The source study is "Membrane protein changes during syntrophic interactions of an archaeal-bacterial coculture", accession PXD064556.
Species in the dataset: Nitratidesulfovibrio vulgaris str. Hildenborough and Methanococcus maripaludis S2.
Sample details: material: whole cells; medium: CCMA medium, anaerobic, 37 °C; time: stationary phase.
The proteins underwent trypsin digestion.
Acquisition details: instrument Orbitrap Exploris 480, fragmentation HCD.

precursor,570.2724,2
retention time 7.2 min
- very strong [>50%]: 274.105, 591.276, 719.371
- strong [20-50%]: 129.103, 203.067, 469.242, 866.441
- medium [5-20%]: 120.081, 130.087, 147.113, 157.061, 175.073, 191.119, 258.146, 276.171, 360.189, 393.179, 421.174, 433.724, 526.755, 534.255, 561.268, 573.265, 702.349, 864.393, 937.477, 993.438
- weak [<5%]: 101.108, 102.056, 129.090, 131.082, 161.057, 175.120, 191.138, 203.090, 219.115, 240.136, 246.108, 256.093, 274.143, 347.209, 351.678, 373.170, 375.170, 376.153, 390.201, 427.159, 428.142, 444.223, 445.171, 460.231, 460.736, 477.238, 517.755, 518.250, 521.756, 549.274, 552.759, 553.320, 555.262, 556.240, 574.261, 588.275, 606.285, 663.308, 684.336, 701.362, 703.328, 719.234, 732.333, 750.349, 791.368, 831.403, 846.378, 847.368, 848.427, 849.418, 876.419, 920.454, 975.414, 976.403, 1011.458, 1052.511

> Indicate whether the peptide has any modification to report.
The answer is no.

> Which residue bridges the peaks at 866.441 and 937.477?
gap=71.036; residue=alanine (A); residue mass=71.037

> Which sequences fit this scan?
SDAFKGGSNEK (near certain, 99%)

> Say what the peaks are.
147.113: y1
390.201: y3
477.238: y4
534.255: y5
591.276: y6
719.371: y7
360.189: y7++
866.441: y8
433.724: y8++
937.477: y9
469.242: y9++
1052.511: y10
526.755: y10++
203.067: b2
274.105: b3
421.174: b4
549.274: b5
606.285: b6
663.308: b7
750.349: b8
864.393: b9
993.438: b10
129.103: y1-H2O
130.087: y1-NH3
258.146: y2-H2O
373.170: y3-NH3
573.265: y6-H2O
701.362: y7-H2O
702.349: y7-NH3
351.678: y7-NH3++
848.427: y8-H2O
849.418: y8-NH3
920.454: y9-NH3
517.755: y10-H2O++
256.093: b3-H2O
588.275: b6-H2O
732.333: b8-H2O
846.378: b9-H2O
847.368: b9-NH3
975.414: b10-H2O
976.403: b10-NH3
175.073: a2
246.108: a3
393.179: a4
561.268: parent-H2O++
191.119: internal AF-CO
219.115: internal AF
276.171: internal FK
347.209: internal AFK
101.108: Imm-K
102.056: Imm-E
120.081: Imm-F